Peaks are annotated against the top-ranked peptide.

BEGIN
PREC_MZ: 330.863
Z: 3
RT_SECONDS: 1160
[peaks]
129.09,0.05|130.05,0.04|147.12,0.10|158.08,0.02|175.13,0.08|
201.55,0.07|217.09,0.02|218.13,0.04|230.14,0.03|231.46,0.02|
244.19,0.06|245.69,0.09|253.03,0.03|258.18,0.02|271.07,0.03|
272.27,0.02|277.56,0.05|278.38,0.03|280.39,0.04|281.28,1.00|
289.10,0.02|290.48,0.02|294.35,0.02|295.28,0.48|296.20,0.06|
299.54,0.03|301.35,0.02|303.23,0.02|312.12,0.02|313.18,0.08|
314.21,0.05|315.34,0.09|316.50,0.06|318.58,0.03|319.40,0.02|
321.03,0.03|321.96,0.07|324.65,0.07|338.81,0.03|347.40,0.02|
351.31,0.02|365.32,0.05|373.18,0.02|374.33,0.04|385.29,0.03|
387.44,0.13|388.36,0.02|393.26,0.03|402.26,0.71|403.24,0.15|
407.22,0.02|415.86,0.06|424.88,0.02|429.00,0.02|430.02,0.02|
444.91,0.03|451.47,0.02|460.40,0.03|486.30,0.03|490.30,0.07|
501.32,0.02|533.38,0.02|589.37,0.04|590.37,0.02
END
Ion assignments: 147.12 (y_1 +K), 244.19 (y_2 +P), 315.34 (y_3 +A), 402.26 (y_4 +S), 501.32 (y_5 +V), 393.26 (b_4), 490.30 (b_5 +P), 245.69 (b_5(2+)), 589.37 (b_6 +V), 295.28 (b_6(2+)), 403.24 (y_4 13C), 590.37 (b_6 13C)
Candidate peptides:
* AAHLPVSAPK (prob. 0.99)
Modifications: none; Calculated monoisotopic mass: 989.5658 Da; Matched intensity: 39%; Observed mass: 989.567 Da

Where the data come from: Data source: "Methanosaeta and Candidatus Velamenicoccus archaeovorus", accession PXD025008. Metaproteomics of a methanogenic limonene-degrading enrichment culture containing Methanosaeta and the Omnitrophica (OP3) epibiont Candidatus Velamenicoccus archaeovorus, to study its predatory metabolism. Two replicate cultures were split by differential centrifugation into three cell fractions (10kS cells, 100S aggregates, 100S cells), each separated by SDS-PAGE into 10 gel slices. The sample: run type: fraction series; organism: Methanosaeta and Candidatus Velamenicoccus archaeovorus (enrichment culture); material: cells; medium: methanogenic medium with limonene as carbon source; fraction: gel slice 10. The enzyme used for digestion was trypsin. Precursors were fragmented using CID; instrument: LTQ Orbitrap Velos. Fragment m/z values are accurate only to about 0.5.